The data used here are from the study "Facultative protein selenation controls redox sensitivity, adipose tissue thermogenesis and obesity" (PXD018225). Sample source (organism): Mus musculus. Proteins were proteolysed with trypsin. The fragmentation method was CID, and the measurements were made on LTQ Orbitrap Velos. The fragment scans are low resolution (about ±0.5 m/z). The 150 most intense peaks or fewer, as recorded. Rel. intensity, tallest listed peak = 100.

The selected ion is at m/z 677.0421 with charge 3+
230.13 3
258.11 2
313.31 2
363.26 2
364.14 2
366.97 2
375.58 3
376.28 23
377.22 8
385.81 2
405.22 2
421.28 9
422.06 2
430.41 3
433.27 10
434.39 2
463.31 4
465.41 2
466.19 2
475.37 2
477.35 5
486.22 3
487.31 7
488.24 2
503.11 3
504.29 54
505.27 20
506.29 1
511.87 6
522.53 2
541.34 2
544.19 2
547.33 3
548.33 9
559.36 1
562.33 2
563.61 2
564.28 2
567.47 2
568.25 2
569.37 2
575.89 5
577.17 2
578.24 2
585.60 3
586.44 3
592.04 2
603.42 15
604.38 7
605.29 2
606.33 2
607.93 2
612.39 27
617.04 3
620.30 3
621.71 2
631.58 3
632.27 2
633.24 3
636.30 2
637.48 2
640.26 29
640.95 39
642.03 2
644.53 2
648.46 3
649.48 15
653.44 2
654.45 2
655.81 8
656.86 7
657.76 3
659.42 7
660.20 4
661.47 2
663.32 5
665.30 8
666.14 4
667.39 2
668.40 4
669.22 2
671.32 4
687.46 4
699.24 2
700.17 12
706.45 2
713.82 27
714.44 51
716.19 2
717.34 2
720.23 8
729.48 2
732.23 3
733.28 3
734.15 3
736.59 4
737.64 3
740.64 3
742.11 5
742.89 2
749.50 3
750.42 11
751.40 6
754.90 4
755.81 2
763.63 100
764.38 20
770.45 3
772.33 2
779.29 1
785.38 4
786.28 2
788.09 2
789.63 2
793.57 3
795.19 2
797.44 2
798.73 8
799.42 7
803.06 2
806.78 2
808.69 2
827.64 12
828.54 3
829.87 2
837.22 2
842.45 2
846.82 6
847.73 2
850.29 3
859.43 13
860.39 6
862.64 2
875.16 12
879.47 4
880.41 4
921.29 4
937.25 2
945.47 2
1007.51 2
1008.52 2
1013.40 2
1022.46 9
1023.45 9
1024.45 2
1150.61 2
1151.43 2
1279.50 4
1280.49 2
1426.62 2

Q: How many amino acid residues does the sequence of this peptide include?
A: A total of 13 residues.

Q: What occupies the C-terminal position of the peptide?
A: Lysine (K).

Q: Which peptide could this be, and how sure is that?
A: (+229.16)-TDLQTAYQEFVQK(+229.16) (prob. 99%)

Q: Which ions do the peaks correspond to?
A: 763.63 (b11²⁺) | 504.29 (y2) | 640.26 (b9²⁺) | 713.82 (b10²⁺) | 612.39 (y8-H2O²⁺) | 376.28 (y1) | 505.27 (y2 isotope) | 603.42 (y3) | 859.43 (b6) | 827.64 (b12²⁺) | 750.42 (y4) | 421.28 (b6-H2O²⁺) | 1022.46 (b7) | 377.22 (y1 isotope) | 604.38 (y3 isotope) | 487.31 (y2-NH3) | 860.39 (b6 isotope) | 751.40 (y4 isotope) | 687.46 (b4) | 879.47 (y5) | 1150.61 (b8) | 488.24 (y2-NH3 isotope) | 1151.43 (b8 isotope)

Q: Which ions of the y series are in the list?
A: y1, y2, y3, y4 and y5.

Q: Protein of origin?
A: Mitochondrial tumor suppressor 1 (Mtus1, A0A0R4J1L9), residues 919 to 931.

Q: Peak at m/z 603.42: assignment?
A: It is y3 at m/z 603.42: the last 3 residues (VQK), charge 1+.